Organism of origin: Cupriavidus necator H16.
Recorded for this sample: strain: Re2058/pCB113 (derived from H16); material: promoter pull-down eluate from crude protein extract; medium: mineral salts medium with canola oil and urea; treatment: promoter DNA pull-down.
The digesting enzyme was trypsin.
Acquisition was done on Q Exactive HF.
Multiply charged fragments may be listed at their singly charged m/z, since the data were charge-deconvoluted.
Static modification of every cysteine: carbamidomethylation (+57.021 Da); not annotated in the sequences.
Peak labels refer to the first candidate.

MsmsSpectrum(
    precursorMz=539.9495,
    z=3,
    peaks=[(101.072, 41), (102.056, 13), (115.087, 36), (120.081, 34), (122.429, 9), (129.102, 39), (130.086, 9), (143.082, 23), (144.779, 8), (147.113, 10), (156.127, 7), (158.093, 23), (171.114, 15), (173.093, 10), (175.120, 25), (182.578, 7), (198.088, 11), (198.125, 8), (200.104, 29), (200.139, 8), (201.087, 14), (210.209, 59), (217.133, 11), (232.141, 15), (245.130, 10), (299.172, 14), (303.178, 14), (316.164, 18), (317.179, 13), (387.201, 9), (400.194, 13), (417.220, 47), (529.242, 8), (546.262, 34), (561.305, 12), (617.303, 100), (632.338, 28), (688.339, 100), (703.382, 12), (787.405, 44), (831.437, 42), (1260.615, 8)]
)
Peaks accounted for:
101.072 immonium Q
102.056 immonium E
115.087 internal AA-28
120.081 immonium F
143.082 internal AA
158.093 y(1)-17
171.114 internal VA
173.093 internal AE-28
175.120 y(1)
198.125 b(2)-18
200.104 internal AQ
201.087 internal AE
217.133 internal PF-28
232.141 y(2)
245.130 internal PF
299.172 b(3)-18
303.178 y(3)
316.164 internal PFA
317.179 b(3)
387.201 internal PFAA
400.194 y(4)-17
417.220 y(4)
529.242 y(5)-17
546.262 y(5)
561.305 b(5)
617.303 y(6)
632.338 b(6)
688.339 y(7)
703.382 b(7)
787.405 y(8)
831.437 b(8)
Sequence: KSTPFAAQVAAENAGR (confidence 0.99)
Modified residues: none
Chemical formula: C69H112N22O23
Monoisotopic mass: 1616.8271 Da
Precursor mass error: -0.2 ppm
Matched intensity: 82%
Bonds covered: 12 of 15
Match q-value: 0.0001
Taxon: Cupriavidus necator